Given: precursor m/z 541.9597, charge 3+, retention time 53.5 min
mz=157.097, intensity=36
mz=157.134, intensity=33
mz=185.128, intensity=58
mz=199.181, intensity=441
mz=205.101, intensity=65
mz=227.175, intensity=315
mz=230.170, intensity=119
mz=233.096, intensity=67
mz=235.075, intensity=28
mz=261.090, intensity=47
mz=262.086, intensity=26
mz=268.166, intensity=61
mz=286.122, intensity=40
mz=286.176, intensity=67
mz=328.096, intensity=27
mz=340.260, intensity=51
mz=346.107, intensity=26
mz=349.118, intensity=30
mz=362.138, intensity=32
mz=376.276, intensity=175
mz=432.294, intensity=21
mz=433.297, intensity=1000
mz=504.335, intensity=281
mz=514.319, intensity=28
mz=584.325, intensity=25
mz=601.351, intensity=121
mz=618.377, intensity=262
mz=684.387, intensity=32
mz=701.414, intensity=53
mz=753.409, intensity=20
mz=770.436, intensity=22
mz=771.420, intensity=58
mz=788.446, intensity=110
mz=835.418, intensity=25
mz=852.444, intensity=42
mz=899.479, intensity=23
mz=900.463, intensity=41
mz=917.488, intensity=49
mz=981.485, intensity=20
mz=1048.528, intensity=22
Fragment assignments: {"376.276": "y1 +K(tmt)", "433.297": "y2 +G", "504.335": "y3 +A", "618.377": "y4 +N", "852.444": "y6 +SM(ox)", "981.485": "y7 +E", "227.175": "b2 +LL", "340.260": "b3 +L", "601.351": "y4-NH3", "701.414": "y5-CH4SO", "788.446": "y6-CH4SO", "835.418": "y6-NH3", "917.488": "y7-CH4SO", "1048.528": "y8-CH4SO", "199.181": "a2", "157.134": "internal LA-CO", "185.128": "internal LA", "205.101": "internal TM-CO", "233.096": "internal TM", "235.075": "internal SM(ox)", "261.090": "internal ME", "262.086": "internal M(ox)N", "268.166": "internal LAT-H2O", "286.176": "internal LAT", "349.118": "internal SM(ox)N", "362.138": "internal TME", "230.170": "whole tag"}
First choice: LLLATMESM(ox)NAGK(tmt)
Assignment confidence: secure, 98%
Molecular formula: C66[13C]4H123N16[15N]O22S2; Calculated mass: 1622.8575 Da; Share of listed intensity explained: 90%; Bond coverage: 8 of 12; Source protein: Aldehyde dehydrogenase, cytosolic 1 (Aldh1a7, O35945); Protein positions: 101-113; Species: Mus musculus; Precursor neutral mass: 1622.857 Da; Stretches of unproven order: A4-M6, S8-M9

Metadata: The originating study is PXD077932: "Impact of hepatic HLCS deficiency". Sample: Mus musculus. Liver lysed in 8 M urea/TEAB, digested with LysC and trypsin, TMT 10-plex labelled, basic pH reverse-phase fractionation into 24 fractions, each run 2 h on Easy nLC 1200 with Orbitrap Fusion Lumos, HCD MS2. Digested with trypsin. Instrument and fragmentation method: Orbitrap Fusion Lumos, HCD.